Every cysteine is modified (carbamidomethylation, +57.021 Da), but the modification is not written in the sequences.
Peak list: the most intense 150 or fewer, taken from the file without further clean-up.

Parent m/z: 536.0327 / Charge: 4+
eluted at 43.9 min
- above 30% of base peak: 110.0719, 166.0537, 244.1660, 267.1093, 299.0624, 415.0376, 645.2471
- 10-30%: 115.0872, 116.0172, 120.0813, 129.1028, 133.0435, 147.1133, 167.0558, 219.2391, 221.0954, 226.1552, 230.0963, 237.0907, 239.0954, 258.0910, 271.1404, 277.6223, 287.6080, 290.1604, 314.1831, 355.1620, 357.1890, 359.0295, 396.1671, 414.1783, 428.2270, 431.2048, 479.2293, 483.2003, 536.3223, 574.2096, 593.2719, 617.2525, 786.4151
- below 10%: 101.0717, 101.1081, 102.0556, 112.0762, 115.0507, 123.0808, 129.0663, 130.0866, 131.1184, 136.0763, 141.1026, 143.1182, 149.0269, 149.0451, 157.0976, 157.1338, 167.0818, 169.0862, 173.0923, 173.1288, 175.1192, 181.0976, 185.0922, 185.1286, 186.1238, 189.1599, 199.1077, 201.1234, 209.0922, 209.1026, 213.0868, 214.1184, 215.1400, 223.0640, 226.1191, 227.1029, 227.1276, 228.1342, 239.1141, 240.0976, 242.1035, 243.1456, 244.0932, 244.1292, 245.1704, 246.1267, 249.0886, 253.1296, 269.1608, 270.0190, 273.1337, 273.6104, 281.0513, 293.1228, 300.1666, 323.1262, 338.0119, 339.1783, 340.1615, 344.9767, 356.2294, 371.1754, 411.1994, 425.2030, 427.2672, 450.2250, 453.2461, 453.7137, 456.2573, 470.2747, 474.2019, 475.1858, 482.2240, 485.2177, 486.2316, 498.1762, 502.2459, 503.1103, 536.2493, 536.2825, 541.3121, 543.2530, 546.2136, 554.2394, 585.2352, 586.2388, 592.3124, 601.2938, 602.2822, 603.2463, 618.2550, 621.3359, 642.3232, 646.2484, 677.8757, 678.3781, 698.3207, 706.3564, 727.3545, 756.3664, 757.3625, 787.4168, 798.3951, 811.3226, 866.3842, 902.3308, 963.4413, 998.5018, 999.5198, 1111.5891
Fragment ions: 147.1133 [y1 +K] | 244.1660 [y2 +P] | 244.1292 [y4++ +QD] | 786.4151 [y6 +GK(gg)] | 999.5198 [y8 +NV] | 621.3359 [y9++ +K(gg)] | 677.8757 [y10++ +I] | 249.0886 [b2 +M(ox)T] | 475.1858 [b4 +PE] | 603.2463 [b5 +Q] | 129.1028 [y1-H2O] | 130.0866 [y1-NH3] | 226.1552 [y2-H2O] | 185.0922 [b2-CH4SO] | 585.2352 [b5-H2O] | 698.3207 [b6-H2O] | 221.0954 [a2] | 101.0717 [imm. Q] | 101.1081 [imm. K] | 102.0556 [imm. E] | 245.1704 [y2 M+1] | 586.2388 [b5-H2O M+1] | 678.3781 [y10++ M+1] | 787.4168 [y6 M+1]
Top candidate: M(ox)TPEQLAIK(gg)NVGK(gg)QDPK (prob. 0.40); or something unlisted (prob. 0.60)
Precursor neutral mass: 2140.102 Da

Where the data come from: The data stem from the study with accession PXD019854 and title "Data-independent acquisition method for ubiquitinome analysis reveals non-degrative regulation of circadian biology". The sample material stems from Homo sapiens. Sample conditions: strain: U2OS; material: cells; treatment: MG132 (proteasome inhibitor); dose: 10 µM; time: 4 h; medium: DMEM with 10% fetal bovine serum; extract: diGly (K-ε-GG) antibody enrichment; fraction: pool P1. The enzyme used for digestion was trypsin. Measured on Q Exactive (HCD).